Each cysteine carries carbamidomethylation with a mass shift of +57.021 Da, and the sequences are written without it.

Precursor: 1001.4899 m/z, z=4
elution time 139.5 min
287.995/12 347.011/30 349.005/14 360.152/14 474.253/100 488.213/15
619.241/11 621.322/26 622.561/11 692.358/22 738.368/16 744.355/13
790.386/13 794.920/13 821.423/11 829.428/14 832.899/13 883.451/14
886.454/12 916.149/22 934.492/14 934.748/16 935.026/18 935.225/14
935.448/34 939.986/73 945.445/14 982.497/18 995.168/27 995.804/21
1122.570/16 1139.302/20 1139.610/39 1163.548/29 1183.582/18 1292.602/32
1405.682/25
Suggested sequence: IVEYEKEMEKMKNLIPFDQMTIEDLNEAFPETK - strong, 90%
Modifications: none
Chemical formula: C178H280N40O58S3
Mass error: -1.2 ppm
Matched intensity: 49%
Backbone bonds with an ion: 10 of 32
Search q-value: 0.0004
Source protein: ATP synthase peripheral stalk subunit d, mitochondrial (ATP5PD, O75947)
Annotation: 360.15 [internal PFD]; 474.25 [y4]; 488.21 [internal PFDQ]; 621.32 [y5]; 692.36 [y6]; 883.45 [b14^2]; 935.45 [y8]; 939.99 [b15^2]; 1163.55 [y10]; 1183.58 [b19^2]; 1292.60 [y11]; 1405.68 [y12]

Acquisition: Organisms in this study: Homo sapiens and Mus musculus. Protein cleavage by trypsin. Instrument: Q Exactive.